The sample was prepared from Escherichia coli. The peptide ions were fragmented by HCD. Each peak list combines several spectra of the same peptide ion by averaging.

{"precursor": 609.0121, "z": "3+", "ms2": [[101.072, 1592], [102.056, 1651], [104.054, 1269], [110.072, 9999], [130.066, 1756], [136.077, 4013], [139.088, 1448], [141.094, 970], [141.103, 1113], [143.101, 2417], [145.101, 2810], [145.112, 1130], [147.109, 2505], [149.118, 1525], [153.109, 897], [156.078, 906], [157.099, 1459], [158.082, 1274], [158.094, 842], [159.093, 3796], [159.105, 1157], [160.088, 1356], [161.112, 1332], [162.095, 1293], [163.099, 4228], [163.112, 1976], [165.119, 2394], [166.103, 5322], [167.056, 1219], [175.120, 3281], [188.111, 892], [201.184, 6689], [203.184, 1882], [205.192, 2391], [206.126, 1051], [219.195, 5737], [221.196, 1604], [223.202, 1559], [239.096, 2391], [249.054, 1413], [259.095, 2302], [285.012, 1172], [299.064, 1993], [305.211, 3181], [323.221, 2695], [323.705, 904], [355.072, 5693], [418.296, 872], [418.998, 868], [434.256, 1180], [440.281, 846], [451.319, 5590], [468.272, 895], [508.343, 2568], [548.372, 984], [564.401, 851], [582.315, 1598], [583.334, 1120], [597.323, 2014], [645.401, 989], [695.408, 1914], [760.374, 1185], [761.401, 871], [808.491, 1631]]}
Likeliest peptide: [+304.2054]-YGGLLWGEHGK[+304.2054]
Chance of being right: 0.99
Elemental formula: C71[13C]14H129N21[15N]2O21; Monoisotopic mass: 1824.0144 Da; Bond coverage: 8 of 10; Species: Escherichia coli
Assigned peaks: 110.072 = imm(H); 451.319 = y1; 136.077 = imm(Y); 159.093 = imm(W); 305.211 = intact tag; 508.343 = y2; 695.408 = b4; 102.056 = imm(E); 808.491 = b5; 582.315 = b3; 434.256 = y9 3+; 645.401 = y3; 468.272 = b1; 440.281 = a1